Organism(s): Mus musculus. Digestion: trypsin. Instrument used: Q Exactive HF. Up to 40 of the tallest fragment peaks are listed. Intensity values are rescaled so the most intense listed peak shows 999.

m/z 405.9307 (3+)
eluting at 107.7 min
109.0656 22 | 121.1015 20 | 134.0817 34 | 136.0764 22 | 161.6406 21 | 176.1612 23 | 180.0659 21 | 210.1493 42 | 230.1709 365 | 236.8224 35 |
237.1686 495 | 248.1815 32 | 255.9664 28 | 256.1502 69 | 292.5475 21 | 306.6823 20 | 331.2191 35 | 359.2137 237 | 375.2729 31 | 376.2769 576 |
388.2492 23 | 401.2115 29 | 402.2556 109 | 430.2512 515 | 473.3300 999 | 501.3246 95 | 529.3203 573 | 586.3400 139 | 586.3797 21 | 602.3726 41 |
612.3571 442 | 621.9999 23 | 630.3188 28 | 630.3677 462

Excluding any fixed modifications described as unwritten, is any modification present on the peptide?
Yes. Mods: a TMT 6/10/11-plex tag on the N-terminus and a TMT 6/10/11-plex tag on K7.

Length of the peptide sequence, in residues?
It has 7 residues.

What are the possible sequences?
[+229.1629]-EAVTIPK[+229.1629]
Confidence in the match: secure

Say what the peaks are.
[(230.17, "cleaved tag"), (237.17, "y2^2"), (331.22, "a1"), (359.21, "b1"), (376.28, "y1"), (402.26, "a2"), (430.25, "b2"), (473.33, "y2"), (501.32, "a3"), (529.32, "b3"), (602.37, "a4"), (612.36, "b4-H2O"), (630.37, "b4")]

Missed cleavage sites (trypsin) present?
Zero.

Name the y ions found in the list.
y1 and y2.

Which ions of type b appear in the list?
b1, b2, b3 and b4.

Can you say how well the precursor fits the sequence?
The computed m/z is 405.9286; the error is therefore +5.1 ppm.